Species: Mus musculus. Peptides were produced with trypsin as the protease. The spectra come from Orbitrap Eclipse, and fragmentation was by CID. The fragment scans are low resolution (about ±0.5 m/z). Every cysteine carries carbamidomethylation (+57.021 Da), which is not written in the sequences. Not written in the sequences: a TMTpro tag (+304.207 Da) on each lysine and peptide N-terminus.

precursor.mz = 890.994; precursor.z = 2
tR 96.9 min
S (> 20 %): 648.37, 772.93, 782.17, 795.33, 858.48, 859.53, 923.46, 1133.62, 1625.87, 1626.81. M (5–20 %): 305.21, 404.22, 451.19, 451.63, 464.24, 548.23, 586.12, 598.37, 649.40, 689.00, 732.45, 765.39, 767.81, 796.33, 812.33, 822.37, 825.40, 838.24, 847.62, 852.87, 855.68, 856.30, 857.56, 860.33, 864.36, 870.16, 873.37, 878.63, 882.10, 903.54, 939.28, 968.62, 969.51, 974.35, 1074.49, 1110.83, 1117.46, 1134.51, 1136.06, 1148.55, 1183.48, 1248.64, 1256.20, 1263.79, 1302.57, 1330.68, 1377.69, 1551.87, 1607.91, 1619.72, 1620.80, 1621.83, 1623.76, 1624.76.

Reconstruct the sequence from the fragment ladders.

The precursor is at m/z 890.994, its charge is 2+, and its neutral mass is 1779.973 Da.

Reading the y ions from the C-terminus, with water plus a proton (19.018) as the start:
y1 451.19: +432.17 = K(+304.21)
y2 598.37: +147.18 = F
y4 858.48: +260.11 = possibly E + M, or F + L/I, or L/I + M(+15.99), or P + Y (order not shown)
y6 1133.62: +275.14 = possibly C(+57.02) + D, or F + Q, or M(+15.99) + Q (order not shown)
y7 1248.64: +115.02 = D
y8 1377.69: +129.05 = E
From: last y ion; to: whole peptide (MH+); difference: 403.29 = V with the terminal +304.21

b series, read from the N-terminus, starting from a proton (1.007):
b1 404.22: +403.21 = V with the terminal +304.21
b3 648.37: +244.15 = possibly D + E, or F + P, or L/I + M, or M(+15.99) + P (order not shown)
b4 795.33: +146.96 = F
b5 923.46: +128.13 = Q
b7 1183.48: +260.02 = possibly E + M, or F + L/I, or L/I + M(+15.99), or P + Y (order not shown)
b8 1330.68: +147.20 = F
The last b ion falls 432.29 short of MH+ minus water, which corresponds to K(+304.21)

Together the steps give VEDFQ[260.02]FK, with each open stretch written as its mass.

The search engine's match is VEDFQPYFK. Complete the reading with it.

260.02: PY, 260.116 by calculation
The peptide's calculated mass is 1779.969 Da.

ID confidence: 0.99
Annotation:
m/z 451.19: y1
m/z 598.37: y2
m/z 858.48: y4
m/z 1133.62: y6
m/z 1248.64: y7
m/z 1377.69: y8
m/z 404.22: b1
m/z 648.37: b3
m/z 795.33: b4
m/z 923.46: b5
m/z 1183.48: b7
m/z 1330.68: b8
m/z 968.62: y5-H2O
m/z 969.51: y5-NH3
m/z 1302.57: a8
m/z 882.10: prec-H2O(2+)
m/z 649.40: b3 M+1
m/z 796.33: b4 M+1
m/z 859.53: y4 M+1
m/z 1134.51: y6 M+1